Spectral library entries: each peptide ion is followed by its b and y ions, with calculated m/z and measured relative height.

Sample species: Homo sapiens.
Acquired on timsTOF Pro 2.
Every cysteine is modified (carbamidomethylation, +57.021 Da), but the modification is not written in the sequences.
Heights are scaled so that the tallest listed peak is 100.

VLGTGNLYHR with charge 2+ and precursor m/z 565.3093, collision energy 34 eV
- 917.459|100 <y8>
- 759.390|71 <y6>
- 475.241|70 <y3>
- 542.293|40 <b6>
- 702.368|28 <y5>
- 1030.543|27 <y9>
- 860.437|27 <y7>
- 588.325|11 <y4>

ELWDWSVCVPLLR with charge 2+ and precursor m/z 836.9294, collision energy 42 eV
- 498.340|100 <y4>
- 757.439|86 <y6>
- 730.320|57 <b5>
- 943.539|54 <y8>
- 288.203|48 <y2>
- 544.240|48 <b4>
- 401.287|42 <y3>
- 1129.619|38 <y9>
- 856.507|29 <y7>
- 597.408|27 <y5>
- 1244.646|26 <y10>

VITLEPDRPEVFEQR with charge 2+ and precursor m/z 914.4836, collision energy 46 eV
- 556.334|100 <b5>
- 213.160|74 <b2>
- 432.220|64 <y3>
- 904.452|64 <y7>
- 1525.790|44 <b13>
- 768.414|23 <b7>
- 678.357|13 <y5>